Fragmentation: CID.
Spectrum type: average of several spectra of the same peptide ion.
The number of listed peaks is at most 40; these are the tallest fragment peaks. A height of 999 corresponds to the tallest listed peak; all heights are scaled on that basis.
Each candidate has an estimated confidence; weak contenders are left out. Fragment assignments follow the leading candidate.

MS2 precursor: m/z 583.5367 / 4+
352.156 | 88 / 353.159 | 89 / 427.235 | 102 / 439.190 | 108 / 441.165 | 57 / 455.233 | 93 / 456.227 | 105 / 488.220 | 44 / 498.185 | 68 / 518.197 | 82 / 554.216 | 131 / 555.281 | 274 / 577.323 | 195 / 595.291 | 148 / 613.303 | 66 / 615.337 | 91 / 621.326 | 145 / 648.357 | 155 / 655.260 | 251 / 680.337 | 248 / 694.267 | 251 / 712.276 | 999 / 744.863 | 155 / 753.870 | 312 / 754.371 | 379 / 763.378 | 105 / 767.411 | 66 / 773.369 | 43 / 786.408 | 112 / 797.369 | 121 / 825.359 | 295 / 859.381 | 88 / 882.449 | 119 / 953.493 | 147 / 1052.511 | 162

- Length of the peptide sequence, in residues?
  Peptide length = 22 residues.

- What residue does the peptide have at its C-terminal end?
  Lysine (K)

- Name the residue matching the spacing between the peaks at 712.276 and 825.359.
  The two peaks differ by 113.083; this matches leucine or isoleucine (L/I), residue mass 113.084.

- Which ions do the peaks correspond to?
  - b3, 352.16
- b4, 439.19
- internal HSN(deam)T, 441.17
- internal FGIH, 455.23
- b5, 554.22
- y5, 577.32
- y11++, 595.29
- y6, 648.36
- b6, 655.26
- y13++, 680.34
- b7-H2O, 694.27
- b7, 712.28
- y14-H2O++, 744.86
- y14++, 753.87
- y14++ iso1, 754.37
- y7, 763.38
- a8, 797.37
- b8, 825.36
- y10, 1052.51

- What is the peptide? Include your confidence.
  DVHSN(deam)TGIFGIHTSTDASFVPK
ID confidence: very strong, 99%
Not ruled out: none in contention

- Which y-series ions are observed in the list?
  y5, y6, y7, y10, y11, y13 and y14.

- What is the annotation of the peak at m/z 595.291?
  The peak at m/z 595.291 is the ion y11++, which here means the last 11 residues (HTSTDASFVPK), charge 2+.

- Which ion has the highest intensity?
  Assignment for m/z 712.276: b7, i.e. the first 7 residues (DVHSNTG), charge 1+.

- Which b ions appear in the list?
  b3, b4, b5, b6, b7 and b8.